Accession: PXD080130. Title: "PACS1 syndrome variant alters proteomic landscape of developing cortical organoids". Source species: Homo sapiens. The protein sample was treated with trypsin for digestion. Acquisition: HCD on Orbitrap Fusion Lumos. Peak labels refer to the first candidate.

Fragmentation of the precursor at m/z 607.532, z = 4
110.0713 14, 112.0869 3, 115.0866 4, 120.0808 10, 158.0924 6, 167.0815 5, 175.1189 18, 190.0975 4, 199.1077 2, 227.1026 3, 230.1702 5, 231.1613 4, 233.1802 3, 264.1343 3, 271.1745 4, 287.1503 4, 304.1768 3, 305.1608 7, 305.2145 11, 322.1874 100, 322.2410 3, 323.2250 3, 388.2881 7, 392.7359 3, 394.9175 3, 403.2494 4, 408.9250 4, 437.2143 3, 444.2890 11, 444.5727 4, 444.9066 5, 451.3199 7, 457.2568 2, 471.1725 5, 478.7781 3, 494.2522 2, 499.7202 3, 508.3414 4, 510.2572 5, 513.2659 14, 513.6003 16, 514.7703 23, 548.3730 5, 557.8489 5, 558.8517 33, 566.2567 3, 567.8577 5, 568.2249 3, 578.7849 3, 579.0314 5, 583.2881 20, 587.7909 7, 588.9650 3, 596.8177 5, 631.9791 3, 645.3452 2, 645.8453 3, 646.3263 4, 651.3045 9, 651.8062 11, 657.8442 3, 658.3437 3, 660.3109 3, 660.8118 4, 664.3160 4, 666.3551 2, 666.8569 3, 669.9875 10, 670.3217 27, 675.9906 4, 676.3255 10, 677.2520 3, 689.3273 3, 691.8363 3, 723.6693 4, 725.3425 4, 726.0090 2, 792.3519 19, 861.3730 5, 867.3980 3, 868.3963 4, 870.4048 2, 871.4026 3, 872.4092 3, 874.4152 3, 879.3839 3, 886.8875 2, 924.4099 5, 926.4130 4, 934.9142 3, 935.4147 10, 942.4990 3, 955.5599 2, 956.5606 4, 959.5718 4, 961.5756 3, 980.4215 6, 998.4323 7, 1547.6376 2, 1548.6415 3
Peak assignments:
  110.0713 immonium H
  112.0869 immonium R-NH3
  120.0808 immonium F
  158.0924 y1-NH3+
  175.1189 y1+
  231.1613 b1++
  271.1745 b2-NH3++
  304.1768 y2-H2O+
  305.1608 y2-NH3+
  305.2145 intact tag
  322.1874 y2+
  392.7359 b4++
  437.2143 y3+
  444.5727 b8+++
  444.9066 b8+++ iso1
  457.2568 b5++
  471.1725 y7-H2O++
  499.7202 y8-H3PO4++
  514.7703 b6++
  566.2567 y4+
  568.2249 int. PPEED
  651.3045 y10-H3PO4++
  651.8062 y10-H3PO4++ iso1
  657.8442 b8-NH3++
  658.3437 b8-NH3++ iso1
  666.3551 b8++
  666.8569 b8++ iso1
  792.3519 y6+
  861.3730 y7-H3PO4+
  934.9142 y15-H3PO4++
  998.4323 y8-H3PO4+
Best hit: (tmtpro)-RPPEEDFRHS(ph)PEEDFR, probability 0.99
Theoretical neutral mass: 2426.0977 Da | Cleavages seen: 10 of 15 | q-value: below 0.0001 | Protein's organism: Homo sapiens | Observed mass: 2426.099 Da | Order not shown by the fragments: P2-E4, F7-R8, H9-S10, P11-E12